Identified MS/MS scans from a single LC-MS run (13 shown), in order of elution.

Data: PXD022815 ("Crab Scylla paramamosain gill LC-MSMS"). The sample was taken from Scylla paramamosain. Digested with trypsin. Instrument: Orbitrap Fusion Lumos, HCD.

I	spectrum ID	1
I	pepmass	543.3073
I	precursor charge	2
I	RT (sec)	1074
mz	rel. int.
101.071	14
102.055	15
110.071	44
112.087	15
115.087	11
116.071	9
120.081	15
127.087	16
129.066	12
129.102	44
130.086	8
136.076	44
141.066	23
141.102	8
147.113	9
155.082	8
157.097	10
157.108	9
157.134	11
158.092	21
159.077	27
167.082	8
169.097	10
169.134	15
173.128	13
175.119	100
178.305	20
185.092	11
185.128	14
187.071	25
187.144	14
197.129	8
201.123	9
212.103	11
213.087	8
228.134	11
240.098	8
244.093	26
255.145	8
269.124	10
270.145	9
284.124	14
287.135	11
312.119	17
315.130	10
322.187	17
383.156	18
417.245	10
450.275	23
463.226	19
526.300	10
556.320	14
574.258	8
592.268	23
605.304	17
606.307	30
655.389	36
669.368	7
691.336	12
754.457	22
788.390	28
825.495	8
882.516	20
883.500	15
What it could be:
1) GEGAVVRLER	0.98
Cleavages seen: 5 of 9; Measured neutral mass: 1084.600 Da; Residues whose order the peaks leave open: G1-E2, V5-R7, L8-E9
Peak assignments: y1 (175.119) | y3 (417.245) | y8^2+ (450.275) | b2 (187.071) | b3 (244.093) | b4 (315.130) | b7 (669.368) | y1-H2O (157.108) | y1-NH3 (158.092) | y2-NH3 (287.135) | y4-NH3 (556.320) | y5-NH3 (655.389) | y6-NH3 (754.457) | y7-NH3 (825.495) | y8-NH3 (882.516) | a2 (159.077) | int. GAV (228.134) | imm(E) (102.055) | imm(R-NH3) (112.087)

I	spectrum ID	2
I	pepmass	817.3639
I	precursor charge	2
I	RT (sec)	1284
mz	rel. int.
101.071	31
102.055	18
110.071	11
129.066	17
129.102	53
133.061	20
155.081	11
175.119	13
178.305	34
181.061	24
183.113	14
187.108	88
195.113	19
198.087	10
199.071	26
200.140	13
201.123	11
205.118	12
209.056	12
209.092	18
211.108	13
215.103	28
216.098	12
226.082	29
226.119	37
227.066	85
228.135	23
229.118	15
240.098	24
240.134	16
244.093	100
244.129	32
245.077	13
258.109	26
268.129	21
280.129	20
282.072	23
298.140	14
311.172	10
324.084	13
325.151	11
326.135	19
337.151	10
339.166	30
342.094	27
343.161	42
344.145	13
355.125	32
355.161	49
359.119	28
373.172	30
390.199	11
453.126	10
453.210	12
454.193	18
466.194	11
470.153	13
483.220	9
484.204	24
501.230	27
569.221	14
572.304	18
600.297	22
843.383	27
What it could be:
1) DKEQVQDVEDQDVS	0.90
Cleavages seen: 6 of 13; Measured neutral mass: 1632.713 Da; Residues whose order the peaks leave open: D1-K2, Q6-D7, V8-D12, V13-S14
Peak assignments: y2 (205.118) | b2 (244.129) | b3 (373.172) | b4 (501.230) | b5 (600.297) | b7 (843.383) | y2-H2O (187.108) | b2-H2O (226.119) | b3-H2O (355.161) | b4-H2O (483.220) | b4-NH3 (484.204) | a5 (572.304) | int. DVE-H2O (326.135) | int. VQD (343.161) | int. DVE (344.145) | int. DQD (359.119) | imm(Q) (101.071) | imm(E) (102.055)

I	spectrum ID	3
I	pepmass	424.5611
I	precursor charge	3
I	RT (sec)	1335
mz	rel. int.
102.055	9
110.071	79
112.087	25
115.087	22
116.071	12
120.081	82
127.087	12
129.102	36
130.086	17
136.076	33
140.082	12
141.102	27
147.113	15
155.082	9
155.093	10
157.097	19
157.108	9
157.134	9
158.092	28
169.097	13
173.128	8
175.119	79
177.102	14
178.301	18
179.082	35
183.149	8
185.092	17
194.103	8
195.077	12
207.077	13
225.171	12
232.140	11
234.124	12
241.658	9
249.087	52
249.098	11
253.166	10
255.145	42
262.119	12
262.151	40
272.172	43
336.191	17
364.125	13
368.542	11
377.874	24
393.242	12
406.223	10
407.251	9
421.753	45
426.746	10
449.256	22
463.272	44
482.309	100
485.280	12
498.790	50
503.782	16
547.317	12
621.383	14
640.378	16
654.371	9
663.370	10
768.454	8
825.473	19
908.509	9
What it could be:
1) NPAM(ox)GFRPLPR	0.99
Cleavages seen: 5 of 10; Measured neutral mass: 1270.661 Da; Residues whose order the peaks leave open: N1-M4, F6-R7, P8-L9
Peak assignments: y1 (175.119) | y2 (272.172) | y4 (482.309) | y4^2+ (241.658) | y6^2+ (393.242) | y7^2+ (421.753) | y1-H2O (157.108) | y1-NH3 (158.092) | y5-NH3 (621.383) | y6-NH3 (768.454) | y7-NH3 (825.473) | b2-NH3 (195.077) | a3 (255.145) | imm(R-NH3) (112.087) | imm(F) (120.081)

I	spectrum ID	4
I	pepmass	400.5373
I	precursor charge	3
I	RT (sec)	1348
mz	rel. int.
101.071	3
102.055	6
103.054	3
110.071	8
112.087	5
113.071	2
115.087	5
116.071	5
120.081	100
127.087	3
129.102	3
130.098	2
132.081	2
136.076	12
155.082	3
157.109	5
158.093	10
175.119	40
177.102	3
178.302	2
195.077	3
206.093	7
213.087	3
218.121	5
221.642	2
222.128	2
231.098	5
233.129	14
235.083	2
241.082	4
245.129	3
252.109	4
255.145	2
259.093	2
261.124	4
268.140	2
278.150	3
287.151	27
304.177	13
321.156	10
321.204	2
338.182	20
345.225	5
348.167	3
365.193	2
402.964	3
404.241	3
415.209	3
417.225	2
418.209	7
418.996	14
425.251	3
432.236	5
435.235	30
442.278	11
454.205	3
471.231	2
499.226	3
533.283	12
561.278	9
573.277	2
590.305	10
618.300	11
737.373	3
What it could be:
1) FRQEGFPYR	0.99
Cleavages seen: 7 of 8; Measured neutral mass: 1198.590 Da; Residues whose order the peaks leave open: F1-R2
Peak assignments: y1 (175.119) | y2 (338.182) | y3 (435.235) | y3^2+ (218.121) | b2 (304.177) | b3 (432.236) | b4 (561.278) | b5 (618.300) | y1-H2O (157.109) | y1-NH3 (158.093) | y2-NH3 (321.156) | y3-H2O (417.225) | y3-NH3 (418.209) | b2-NH3 (287.151) | b3-NH3 (415.209) | a3 (404.241) | a4 (533.283) | a5 (590.305) | int. PY-CO (233.129) | int. FP (245.129) | int. PY (261.124) | int. RQEG (471.231) | imm(Q) (101.071) | imm(E) (102.055) | imm(R-NH3) (112.087) | imm(F) (120.081) | imm(Y) (136.076)

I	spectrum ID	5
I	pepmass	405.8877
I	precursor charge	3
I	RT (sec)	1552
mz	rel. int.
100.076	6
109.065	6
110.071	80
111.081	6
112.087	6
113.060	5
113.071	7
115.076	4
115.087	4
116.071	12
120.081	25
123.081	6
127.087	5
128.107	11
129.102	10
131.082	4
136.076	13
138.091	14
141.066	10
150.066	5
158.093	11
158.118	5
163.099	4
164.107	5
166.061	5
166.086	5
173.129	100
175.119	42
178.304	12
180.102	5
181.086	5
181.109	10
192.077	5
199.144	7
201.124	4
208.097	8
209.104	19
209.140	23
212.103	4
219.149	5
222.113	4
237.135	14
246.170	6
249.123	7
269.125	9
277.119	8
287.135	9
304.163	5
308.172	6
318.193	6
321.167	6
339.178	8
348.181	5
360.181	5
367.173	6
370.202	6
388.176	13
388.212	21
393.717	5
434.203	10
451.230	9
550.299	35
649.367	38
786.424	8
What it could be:
1) SLGTAHVVFER	0.99
Cleavages seen: 7 of 10; Measured neutral mass: 1214.641 Da; Residues whose order the peaks leave open: S1-L2, G3-A5
Peak assignments: y1 (175.119) | y2 (304.163) | y3 (451.230) | y4 (550.299) | y5 (649.367) | y6 (786.424) | y6^2+ (393.717) | b2 (201.124) | y1-NH3 (158.093) | y2-NH3 (287.135) | y3-NH3 (434.203) | a2 (173.129) | int. AH-CO (181.109) | int. VV (199.144) | int. AH (209.104) | int. HV-CO (209.140) | int. HV (237.135) | int. FE-CO (249.123) | int. FE (277.119) | int. AHV (308.172) | int. GTAH (367.173) | imm(H) (110.071) | imm(R-NH3) (112.087) | imm(F) (120.081)

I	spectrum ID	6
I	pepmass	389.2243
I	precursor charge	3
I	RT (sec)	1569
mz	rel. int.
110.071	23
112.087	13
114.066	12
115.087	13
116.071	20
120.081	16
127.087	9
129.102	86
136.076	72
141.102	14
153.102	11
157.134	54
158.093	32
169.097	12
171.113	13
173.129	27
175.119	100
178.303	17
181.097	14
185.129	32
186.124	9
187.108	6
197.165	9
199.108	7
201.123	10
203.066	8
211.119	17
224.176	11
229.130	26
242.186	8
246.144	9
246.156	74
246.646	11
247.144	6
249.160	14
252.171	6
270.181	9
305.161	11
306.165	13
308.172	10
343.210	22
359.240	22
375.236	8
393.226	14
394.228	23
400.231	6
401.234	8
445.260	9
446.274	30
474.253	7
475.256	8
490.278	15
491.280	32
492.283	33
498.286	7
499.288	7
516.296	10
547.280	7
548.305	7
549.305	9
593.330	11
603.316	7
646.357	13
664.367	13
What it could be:
1) IKLYSDSLAR	0.95
Cleavages seen: 5 of 9; Measured neutral mass: 1164.651 Da; Residues whose order the peaks leave open: I1-K2, L3-D6
Peak assignments: y1 (175.119) | y2 (246.156) | y3 (359.240) | y4 (446.274) | b2 (242.186) | y1-NH3 (158.093) | y2-NH3 (229.130) | b2-H2O (224.176) | int. KLYS (492.283) | imm(R-NH3) (112.087) | imm(Y) (136.076)

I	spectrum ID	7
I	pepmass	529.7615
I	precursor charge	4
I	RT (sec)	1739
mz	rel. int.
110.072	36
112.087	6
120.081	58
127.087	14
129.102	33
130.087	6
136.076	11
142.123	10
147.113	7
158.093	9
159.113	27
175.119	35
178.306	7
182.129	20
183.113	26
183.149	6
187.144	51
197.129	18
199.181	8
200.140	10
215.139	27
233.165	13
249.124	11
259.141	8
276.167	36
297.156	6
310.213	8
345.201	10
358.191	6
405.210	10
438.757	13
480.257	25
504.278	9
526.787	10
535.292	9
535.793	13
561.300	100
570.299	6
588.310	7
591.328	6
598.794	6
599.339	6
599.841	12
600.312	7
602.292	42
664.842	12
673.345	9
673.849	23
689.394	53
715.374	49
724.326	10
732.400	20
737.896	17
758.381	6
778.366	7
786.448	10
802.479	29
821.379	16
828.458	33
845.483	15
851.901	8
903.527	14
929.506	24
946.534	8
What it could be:
1) QVSVFTNHPERPEDGFTR	0.90
Cleavages seen: 8 of 17; Measured neutral mass: 2115.017 Da; Residues whose order the peaks leave open: Q1-V4, T6-H8, P9-R11, E13-D14, G15-F16
Peak assignments: y1 (175.119) | y2 (276.167) | y4 (480.257) | y6 (724.326) | y7 (821.379) | y10^2+ (602.292) | y13^2+ (778.366) | y14^2+ (851.901) | b5 (561.300) | y1-NH3 (158.093) | y2-NH3 (259.141) | b3-H2O (297.156) | b7-H2O (758.381) | a2 (200.140) | imm(H) (110.072) | imm(R-NH3) (112.087) | imm(F) (120.081)

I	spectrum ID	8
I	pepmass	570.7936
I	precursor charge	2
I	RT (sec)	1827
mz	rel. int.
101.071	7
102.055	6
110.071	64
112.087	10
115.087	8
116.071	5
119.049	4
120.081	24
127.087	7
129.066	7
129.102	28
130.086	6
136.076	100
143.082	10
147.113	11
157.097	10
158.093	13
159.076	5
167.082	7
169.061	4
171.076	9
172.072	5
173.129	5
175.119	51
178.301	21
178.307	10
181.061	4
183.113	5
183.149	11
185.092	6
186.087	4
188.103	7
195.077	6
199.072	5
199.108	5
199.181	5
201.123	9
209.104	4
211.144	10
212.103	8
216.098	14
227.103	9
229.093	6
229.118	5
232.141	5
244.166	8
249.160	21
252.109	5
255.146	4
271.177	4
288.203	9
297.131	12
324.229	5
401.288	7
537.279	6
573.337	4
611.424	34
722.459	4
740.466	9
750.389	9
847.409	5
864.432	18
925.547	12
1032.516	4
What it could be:
1) YLNGGVASGFR	0.90
Cleavages seen: 4 of 10; Measured neutral mass: 1139.573 Da; Residues whose order the peaks leave open: Y1-L2, G4-V6, A7-F10
Peak assignments: y1 (175.119) | y5 (537.279) | y8 (750.389) | y9 (864.432) | y1-NH3 (158.093) | y9-NH3 (847.409) | a2 (249.160) | int. NGG (229.093) | imm(R-NH3) (112.087) | imm(F) (120.081) | imm(Y) (136.076)
Further peaks fit a co-eluting peptide: NTGQEPIILR, charge 2, m/z 570.82; its peaks: b2 (216.098) | y2 (288.203) | y3 (401.288) | y5 (611.424) | y6 (740.466) | y8 (925.547)

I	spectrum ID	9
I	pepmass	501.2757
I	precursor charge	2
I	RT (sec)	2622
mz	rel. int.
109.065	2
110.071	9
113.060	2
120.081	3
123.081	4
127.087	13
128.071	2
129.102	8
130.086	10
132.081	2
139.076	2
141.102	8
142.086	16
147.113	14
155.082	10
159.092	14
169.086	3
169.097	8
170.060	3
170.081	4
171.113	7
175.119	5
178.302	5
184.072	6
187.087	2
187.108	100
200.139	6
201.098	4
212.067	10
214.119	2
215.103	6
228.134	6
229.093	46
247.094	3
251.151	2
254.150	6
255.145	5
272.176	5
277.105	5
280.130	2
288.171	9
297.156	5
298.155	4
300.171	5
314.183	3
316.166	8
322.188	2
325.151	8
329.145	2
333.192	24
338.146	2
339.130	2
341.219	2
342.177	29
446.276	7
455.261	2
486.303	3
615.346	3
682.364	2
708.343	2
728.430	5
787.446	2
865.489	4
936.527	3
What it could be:
1) DVNNILWK	0.98
Cleavages seen: 5 of 7; Measured neutral mass: 1000.537 Da; Residues whose order the peaks leave open: D1-V2, N4-I5
Peak assignments: y1 (147.113) | y2 (333.192) | y3 (446.276) | y6 (787.446) | b2 (215.103) | b3 (329.145) | y1-H2O (129.102) | y1-NH3 (130.086) | y2-NH3 (316.166) | a2 (187.108) | int. NIL (341.219) | int. NNI (342.177) | int. NNIL (455.261) | imm(W) (159.092)

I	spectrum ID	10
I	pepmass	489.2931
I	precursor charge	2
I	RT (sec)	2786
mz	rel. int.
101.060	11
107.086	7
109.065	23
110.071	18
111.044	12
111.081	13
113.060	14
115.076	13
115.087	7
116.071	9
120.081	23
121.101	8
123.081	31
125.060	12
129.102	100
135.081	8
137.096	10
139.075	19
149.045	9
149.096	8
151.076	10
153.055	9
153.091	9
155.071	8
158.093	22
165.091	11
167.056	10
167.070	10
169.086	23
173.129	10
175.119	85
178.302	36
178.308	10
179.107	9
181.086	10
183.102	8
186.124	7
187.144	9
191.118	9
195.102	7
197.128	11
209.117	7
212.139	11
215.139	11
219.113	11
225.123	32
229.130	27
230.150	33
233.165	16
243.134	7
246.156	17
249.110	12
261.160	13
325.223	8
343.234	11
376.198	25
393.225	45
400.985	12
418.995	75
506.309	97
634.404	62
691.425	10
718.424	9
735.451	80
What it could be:
1) (ac)-SITKIFAR	0.99
Cleavages seen: 6 of 7; Measured neutral mass: 976.572 Da; Residues whose order the peaks leave open: S1-I2
Peak assignments: y1 (175.119) | y2 (246.156) | y3 (393.225) | y4 (506.309) | y5 (634.404) | y6 (735.451) | b2 (243.134) | y1-NH3 (158.093) | y2-NH3 (229.130) | y3-NH3 (376.198) | y6-NH3 (718.424) | b2-H2O (225.123) | a2 (215.139) | int. FA-CO (191.118) | int. TK-H2O (212.139) | int. FA (219.113) | int. TK (230.150) | int. IF-CO (233.165) | int. IF (261.160) | int. ITK-H2O (325.223) | int. ITK (343.234) | imm(F) (120.081)

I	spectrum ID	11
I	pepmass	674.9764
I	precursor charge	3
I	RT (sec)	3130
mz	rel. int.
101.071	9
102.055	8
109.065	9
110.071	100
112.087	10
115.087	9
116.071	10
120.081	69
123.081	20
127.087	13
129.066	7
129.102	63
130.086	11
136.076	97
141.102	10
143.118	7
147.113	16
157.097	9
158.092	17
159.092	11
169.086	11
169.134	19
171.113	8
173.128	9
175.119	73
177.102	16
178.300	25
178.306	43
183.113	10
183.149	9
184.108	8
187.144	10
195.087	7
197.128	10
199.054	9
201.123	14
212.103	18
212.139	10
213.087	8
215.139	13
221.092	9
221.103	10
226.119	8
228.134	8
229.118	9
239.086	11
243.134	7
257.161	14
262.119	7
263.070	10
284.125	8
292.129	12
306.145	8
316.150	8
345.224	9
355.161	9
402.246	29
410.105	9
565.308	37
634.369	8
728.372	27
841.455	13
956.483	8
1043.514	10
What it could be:
1) VGDTVDM(ox)M(ox)VSDLYYGAVR	0.99
Cleavages seen: 9 of 17; Measured neutral mass: 2021.907 Da; Residues whose order the peaks leave open: V1-G2, D3-V9, A16-V17
Peak assignments: y1 (175.119) | y3 (345.224) | y4 (402.246) | y5 (565.308) | y6 (728.372) | y7 (841.455) | y8 (956.483) | y9 (1043.514) | b2 (157.097) | y1-NH3 (158.092) | y2-NH3 (257.161) | b4-H2O (355.161) | a2 (129.102) | int. GAV (228.134) | int. YGA (292.129) | int. DTV (316.150) | int. DM(ox)M(ox) (410.105) | imm(R-NH3) (112.087) | imm(Y) (136.076)

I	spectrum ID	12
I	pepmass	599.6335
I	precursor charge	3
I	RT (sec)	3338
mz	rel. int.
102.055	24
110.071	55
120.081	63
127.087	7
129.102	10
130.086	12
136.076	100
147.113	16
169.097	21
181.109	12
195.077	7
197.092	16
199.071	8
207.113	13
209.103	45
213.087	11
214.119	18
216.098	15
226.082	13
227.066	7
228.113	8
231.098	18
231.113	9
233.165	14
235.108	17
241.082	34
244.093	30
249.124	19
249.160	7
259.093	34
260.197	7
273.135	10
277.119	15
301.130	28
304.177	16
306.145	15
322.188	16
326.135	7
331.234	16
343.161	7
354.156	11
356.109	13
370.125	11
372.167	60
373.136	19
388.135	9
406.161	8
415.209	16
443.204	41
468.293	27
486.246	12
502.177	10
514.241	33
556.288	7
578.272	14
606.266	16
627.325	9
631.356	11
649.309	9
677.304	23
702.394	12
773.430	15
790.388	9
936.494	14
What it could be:
1) VNEEEFIYAAYHAIK	0.99
Cleavages seen: 10 of 14; Measured neutral mass: 1795.879 Da; Residues whose order the peaks leave open: V1-N2, E4-I7
Peak assignments: y1 (147.113) | y2 (260.197) | y3 (331.234) | y4 (468.293) | y5 (631.356) | y6 (702.394) | y7 (773.430) | y8 (936.494) | b2 (214.119) | b3 (343.161) | y1-H2O (129.102) | y1-NH3 (130.086) | b2-NH3 (197.092) | b3-NH3 (326.135) | int. YAA (306.145) | int. HAI (322.188) | int. EEE-H2O (370.125) | int. AYH (372.167) | int. NEE (373.136) | int. EEE (388.135) | int. EEF (406.161) | int. AAYH (443.204) | int. NEEE (502.177) | imm(E) (102.055) | imm(H) (110.071) | imm(F) (120.081) | imm(Y) (136.076)

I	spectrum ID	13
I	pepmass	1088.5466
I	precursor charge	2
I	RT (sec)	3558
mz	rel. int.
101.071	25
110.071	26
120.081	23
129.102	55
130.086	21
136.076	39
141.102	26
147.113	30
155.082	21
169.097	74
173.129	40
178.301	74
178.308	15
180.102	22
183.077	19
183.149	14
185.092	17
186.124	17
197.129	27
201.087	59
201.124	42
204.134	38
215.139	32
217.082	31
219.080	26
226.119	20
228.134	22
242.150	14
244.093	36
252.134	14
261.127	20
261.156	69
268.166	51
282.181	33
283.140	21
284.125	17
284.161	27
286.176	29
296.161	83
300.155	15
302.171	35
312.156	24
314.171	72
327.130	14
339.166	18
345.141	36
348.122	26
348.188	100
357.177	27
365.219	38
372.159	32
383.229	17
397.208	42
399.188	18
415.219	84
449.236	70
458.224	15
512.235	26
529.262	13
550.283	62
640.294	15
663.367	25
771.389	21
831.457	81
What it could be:
1) (ac)-ASLTDQLM(ox)AEVQPALTTSGGK	0.99
Cleavages seen: 12 of 20; Measured neutral mass: 2175.079 Da; Residues whose order the peaks leave open: A1-S2, D5-L7, M8-Q12, P13-A14
Peak assignments: y1 (147.113) | y2 (204.134) | y3 (261.156) | y4 (348.188) | y5 (449.236) | y6 (550.283) | y7 (663.367) | y9 (831.457) | b2 (201.087) | b3 (314.171) | b4 (415.219) | b7 (771.389) | y1-H2O (129.102) | y1-NH3 (130.086) | y2-H2O (186.124) | b2-H2O (183.077) | b3-H2O (296.161) | b4-H2O (397.208) | b5-H2O (512.235) | b6-H2O (640.294) | a3 (286.176) | int. PA-CO (141.102) | int. PA (169.097) | int. SL-CO (173.129) | int. LT-H2O (197.129) | int. SL (201.124) | int. LT (215.139) | int. TD (217.082) | int. M(ox)A (219.080) | int. QP (226.119) | int. VQ (228.134) | int. QL (242.150) | int. DQ (244.093) | int. LM(ox) (261.127) | int. PAL (282.181) | int. SLT-H2O (284.161) | int. AEV (300.155) | int. SLT (302.171) | int. TDQ-H2O (327.130) | int. TDQ (345.141) | int. M(ox)AE (348.122) | int. DQL (357.177) | int. PALT (383.229) | int. LTDQ (458.224) | imm(Q) (101.071)